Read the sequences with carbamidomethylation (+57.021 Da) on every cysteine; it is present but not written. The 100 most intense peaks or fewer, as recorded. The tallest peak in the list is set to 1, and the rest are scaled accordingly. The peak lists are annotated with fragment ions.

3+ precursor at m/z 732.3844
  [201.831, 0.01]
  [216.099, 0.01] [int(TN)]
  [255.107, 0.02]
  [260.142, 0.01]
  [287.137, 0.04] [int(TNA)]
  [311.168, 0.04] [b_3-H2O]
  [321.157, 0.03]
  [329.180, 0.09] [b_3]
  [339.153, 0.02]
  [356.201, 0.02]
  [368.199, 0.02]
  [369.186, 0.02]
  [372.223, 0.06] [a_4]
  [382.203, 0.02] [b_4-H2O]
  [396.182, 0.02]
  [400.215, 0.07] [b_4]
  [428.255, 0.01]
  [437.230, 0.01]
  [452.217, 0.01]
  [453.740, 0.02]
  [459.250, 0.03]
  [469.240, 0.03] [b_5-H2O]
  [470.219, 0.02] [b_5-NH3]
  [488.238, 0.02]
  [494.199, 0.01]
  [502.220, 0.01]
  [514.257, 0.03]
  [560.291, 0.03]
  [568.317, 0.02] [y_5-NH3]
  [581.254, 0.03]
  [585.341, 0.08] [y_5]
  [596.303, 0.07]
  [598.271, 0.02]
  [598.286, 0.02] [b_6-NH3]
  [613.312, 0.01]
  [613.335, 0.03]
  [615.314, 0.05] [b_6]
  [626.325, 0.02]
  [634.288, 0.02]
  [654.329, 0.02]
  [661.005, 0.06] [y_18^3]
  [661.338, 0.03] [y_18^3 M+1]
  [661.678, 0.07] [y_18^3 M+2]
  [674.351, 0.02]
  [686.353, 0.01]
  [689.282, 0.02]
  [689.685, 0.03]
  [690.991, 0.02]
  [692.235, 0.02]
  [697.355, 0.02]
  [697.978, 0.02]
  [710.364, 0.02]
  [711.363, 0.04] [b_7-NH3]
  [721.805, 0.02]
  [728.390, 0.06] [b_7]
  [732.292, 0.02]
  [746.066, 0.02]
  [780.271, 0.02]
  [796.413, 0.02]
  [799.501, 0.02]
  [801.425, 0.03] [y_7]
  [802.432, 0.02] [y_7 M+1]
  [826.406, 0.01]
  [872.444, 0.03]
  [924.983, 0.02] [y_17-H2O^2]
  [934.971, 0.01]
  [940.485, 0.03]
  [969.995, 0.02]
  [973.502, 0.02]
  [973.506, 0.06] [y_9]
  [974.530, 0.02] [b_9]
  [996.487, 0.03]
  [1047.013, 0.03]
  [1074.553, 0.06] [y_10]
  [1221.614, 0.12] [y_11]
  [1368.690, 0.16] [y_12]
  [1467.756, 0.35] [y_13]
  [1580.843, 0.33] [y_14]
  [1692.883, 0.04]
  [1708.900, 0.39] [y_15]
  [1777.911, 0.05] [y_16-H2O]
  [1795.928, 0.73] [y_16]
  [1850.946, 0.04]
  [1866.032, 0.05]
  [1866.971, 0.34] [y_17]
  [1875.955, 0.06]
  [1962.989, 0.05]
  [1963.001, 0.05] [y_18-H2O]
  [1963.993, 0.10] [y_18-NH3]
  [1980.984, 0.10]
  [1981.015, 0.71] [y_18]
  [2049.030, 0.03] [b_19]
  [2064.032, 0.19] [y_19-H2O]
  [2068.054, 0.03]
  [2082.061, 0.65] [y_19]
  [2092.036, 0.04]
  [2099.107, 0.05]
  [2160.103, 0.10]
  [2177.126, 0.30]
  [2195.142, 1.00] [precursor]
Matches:
1) ITNASQLVFFTTATDRNPAK [0.99]
Formula: C97H155N27O31 | Calculated mass: 2194.1382 Da | Error: -3.1 ppm | Share of listed intensity explained: 77% | Protein: Prepilin-type N-terminal cleavage/methylation domain-containing protein (Amuc_1525, B2ULF9) | Species: Akkermansia muciniphila | Observed mass: 2194.131 Da

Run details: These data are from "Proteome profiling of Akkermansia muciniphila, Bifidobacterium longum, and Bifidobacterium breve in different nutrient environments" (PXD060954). The sample originates from Akkermansia muciniphila ATCC BAA-835. Protease for the digest: trypsin. Acquisition was done on timsTOF Pro.